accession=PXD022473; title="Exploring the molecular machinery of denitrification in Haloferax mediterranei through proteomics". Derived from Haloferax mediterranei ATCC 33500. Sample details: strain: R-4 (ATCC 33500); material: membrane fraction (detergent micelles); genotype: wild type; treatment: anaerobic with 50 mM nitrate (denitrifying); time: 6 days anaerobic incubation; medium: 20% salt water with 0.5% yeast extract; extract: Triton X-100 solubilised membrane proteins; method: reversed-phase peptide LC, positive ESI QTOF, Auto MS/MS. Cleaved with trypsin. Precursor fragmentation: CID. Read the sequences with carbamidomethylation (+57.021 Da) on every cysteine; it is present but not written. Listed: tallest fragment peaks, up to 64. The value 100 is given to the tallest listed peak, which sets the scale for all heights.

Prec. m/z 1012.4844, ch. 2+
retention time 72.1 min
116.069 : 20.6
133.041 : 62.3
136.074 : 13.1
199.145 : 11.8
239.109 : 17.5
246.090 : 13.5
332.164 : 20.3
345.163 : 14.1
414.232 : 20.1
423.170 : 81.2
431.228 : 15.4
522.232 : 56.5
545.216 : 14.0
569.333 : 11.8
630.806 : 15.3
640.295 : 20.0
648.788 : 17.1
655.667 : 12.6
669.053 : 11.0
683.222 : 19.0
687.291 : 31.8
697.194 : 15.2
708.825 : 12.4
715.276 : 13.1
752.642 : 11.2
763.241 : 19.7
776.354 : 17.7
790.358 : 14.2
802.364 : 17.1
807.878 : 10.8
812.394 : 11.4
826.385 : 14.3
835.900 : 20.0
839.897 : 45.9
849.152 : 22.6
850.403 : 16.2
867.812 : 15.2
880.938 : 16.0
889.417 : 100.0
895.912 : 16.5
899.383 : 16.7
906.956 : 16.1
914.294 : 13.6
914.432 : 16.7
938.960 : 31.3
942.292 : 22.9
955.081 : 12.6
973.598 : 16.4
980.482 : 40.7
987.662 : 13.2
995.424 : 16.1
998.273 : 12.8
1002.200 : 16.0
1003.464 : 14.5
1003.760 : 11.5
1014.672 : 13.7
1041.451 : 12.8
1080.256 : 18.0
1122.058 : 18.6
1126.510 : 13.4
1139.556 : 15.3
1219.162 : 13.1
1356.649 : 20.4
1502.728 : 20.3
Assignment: none found